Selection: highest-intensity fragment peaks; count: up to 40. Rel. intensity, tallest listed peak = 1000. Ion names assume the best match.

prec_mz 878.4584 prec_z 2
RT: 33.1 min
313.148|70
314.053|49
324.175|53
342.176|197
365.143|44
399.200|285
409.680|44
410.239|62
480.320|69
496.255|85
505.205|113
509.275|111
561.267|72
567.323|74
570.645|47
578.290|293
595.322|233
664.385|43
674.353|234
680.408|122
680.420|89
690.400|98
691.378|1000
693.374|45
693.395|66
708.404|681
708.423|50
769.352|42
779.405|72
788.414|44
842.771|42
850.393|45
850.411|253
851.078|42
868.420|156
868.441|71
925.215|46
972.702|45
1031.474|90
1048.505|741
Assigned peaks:
b7-NH3	691.378
y10	1048.505
b7	708.404
b6-NH3	578.290
b4	399.200
b6	595.322
b3	342.176
a7	680.408
PPTNV internal	509.275
b7-H2O	690.400
y10-NH3	1031.474
b5	496.255
a6	567.323
Sequences that fit:
  NNLGPVLPPTNVGSNTY-(amid) (prob. 90%)
Mods: amidation on the C-terminus
Molecular formula: C77H122N22O25
Error: +4.0 ppm
Bond coverage: 5 of 16
Observed mass: 1754.902 Da
Stretches of unproven order: N1-L3, P8-Y17

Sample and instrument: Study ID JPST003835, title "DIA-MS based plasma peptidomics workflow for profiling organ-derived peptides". Sample organism: Mus musculus. Prep note: protease digestion skipped. Tandem mass spectra were obtained on timsTOF HT.